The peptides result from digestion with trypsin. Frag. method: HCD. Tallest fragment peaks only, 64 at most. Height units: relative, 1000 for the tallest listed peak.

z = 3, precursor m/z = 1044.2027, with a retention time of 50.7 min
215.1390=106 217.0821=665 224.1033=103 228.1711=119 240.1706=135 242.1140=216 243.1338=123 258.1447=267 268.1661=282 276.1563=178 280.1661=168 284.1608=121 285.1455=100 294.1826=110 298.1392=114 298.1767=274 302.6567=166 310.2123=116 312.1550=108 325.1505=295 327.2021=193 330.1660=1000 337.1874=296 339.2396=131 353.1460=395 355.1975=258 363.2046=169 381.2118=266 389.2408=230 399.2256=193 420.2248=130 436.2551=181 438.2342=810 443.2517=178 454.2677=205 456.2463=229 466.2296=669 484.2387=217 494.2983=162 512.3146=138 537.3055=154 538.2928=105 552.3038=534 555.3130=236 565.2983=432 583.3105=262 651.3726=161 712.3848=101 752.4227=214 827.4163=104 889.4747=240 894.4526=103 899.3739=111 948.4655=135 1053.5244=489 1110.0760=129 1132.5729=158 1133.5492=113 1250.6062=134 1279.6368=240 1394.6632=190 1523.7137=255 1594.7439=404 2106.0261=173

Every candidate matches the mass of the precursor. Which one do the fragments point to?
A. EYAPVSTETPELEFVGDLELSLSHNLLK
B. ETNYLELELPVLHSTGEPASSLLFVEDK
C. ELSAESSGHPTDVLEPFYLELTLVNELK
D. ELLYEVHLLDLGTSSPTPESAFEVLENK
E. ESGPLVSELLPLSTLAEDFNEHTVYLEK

ESGPLVSELLPLSTLAEDFNEHTVYLEK, option E. The matched b and y ions number 0 for A, 0 for B, 3 for C, 1 for D and 18 for E.

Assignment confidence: 99%
Marked peaks: 276.1563 (y2), 389.2408 (y3), 552.3038 (y4), 651.3726 (y5), 752.4227 (y6), 889.4747 (y7), 1132.5729 (y9), 1279.6368 (y10), 1394.6632 (y11), 1523.7137 (y12), 1594.7439 (y13), 948.4655 (y16^2), 2106.0261 (y18), 1053.5244 (y18^2), 1110.0760 (y19^2), 217.0821 (b2), 484.2387 (b5), 583.3105 (b6), 258.1447 (y2-18), 353.1460 (b4-18), 466.2296 (b5-18), 565.2983 (b6-18), 894.4526 (b9-18), 456.2463 (a5), 555.3130 (a6), 215.1390 (internal TL), 224.1033 (internal SGP-18), 242.1140 (internal SGP), 243.1338 (internal EL), 268.1661 (internal GPL), 280.1661 (internal PLS-18), 298.1767 (internal PLS), 310.2123 (internal PLV), 312.1550 (internal SEL-18), 330.1660 (internal SEL), 355.1975 (internal SGPL), 399.2256 (internal PLST), 443.2517 (internal SELL)